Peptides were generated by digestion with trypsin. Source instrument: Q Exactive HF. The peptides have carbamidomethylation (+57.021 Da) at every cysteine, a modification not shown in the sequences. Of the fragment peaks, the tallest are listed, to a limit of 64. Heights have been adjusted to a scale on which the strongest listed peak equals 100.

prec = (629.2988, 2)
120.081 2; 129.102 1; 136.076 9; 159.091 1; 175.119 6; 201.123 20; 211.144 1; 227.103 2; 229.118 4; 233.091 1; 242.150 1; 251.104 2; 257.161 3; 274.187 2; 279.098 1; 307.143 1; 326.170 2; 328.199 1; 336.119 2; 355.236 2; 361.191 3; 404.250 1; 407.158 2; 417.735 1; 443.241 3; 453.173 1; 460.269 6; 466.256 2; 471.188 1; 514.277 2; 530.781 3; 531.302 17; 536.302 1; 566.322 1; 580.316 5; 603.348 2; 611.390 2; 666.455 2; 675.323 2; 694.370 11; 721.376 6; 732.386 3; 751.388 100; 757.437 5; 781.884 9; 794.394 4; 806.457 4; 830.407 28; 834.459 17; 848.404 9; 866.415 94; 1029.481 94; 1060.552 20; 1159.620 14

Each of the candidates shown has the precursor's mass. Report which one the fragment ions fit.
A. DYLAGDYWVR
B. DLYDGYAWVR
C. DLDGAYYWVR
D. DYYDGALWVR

Result: B, DLYDGYAWVR. b and y ions matched in the spectrum: 5 for A, 9 for B, 5 for C and 4 for D.

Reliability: near certain, 99%
Peak labels: imm. Y 136.076; imm. W 159.091; y(1) 175.119; a(2) 201.123; b(2) 229.118; int(YD-CO) 251.104; y(2)-NH3 257.161; y(2) 274.187; int(YD) 279.098; int(YDG) 336.119; int(DGYA) 407.158; y(3)-NH3 443.241; y(3) 460.269; y(4)-NH3 514.277; y(4) 531.302; y(5) 694.370; y(6) 751.388; y(7)-H2O 848.404; y(7) 866.415; y(8) 1029.481